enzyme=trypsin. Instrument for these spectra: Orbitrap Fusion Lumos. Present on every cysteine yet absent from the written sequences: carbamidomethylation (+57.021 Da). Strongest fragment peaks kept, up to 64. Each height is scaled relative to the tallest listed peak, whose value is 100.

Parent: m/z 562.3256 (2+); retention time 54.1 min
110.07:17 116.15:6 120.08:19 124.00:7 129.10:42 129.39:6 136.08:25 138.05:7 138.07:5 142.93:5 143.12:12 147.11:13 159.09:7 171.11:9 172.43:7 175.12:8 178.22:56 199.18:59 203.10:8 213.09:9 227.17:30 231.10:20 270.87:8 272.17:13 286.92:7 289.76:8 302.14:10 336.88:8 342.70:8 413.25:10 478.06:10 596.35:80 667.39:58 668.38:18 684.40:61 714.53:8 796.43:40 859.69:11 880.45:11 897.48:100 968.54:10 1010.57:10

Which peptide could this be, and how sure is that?
LLTEAPLNPR [very high]

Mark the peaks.
- y1, 175.12
- a2, 199.18
- internal-TE-CO, 203.10
- internal-TE-H2O, 213.09
- b2, 227.17
- internal-TE, 231.10
- y2, 272.17
- internal-TEA, 302.14
- y5, 596.35
- y6, 667.39
- y7, 796.43
- y8-NH3, 880.45
- y8, 897.48

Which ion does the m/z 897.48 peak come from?
m/z 897.48 corresponds to y8, i.e. the last 8 residues (TEAPLNPR), charge 1+.